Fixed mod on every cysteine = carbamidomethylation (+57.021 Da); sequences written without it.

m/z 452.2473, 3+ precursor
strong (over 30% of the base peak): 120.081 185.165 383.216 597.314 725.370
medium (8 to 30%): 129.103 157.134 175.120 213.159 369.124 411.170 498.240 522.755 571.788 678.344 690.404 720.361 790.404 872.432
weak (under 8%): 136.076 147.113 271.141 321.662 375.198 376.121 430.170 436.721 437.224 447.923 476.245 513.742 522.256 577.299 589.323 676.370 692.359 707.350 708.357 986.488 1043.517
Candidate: LVVGNFQVDHAR, high
PTMs: none
Monoisotopic mass: 1353.7153 Da
From protein: Transmembrane protein 150A (TMEM150A, Q86TG1)
Location: 126-137
Labelled peaks: 185.17 [a2]; 120.08 [F immonium]; 383.22 [y3]; 597.31 [y5]; 725.37 [y6]; 213.16 [b2]; 498.24 [y4]; 175.12 [y1]; 571.79 [y10^2+]; 872.43 [y7]; 271.14 [VGN internal]; 522.26 [y9^2+]; 513.74 [y9-NH3^2+]; 986.49 [y8]; 436.72 [y7^2+]; 707.35 [y6-H2O]; 1043.52 [y9]

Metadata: Derived from Homo sapiens. MS/MS fragmentation: HCD.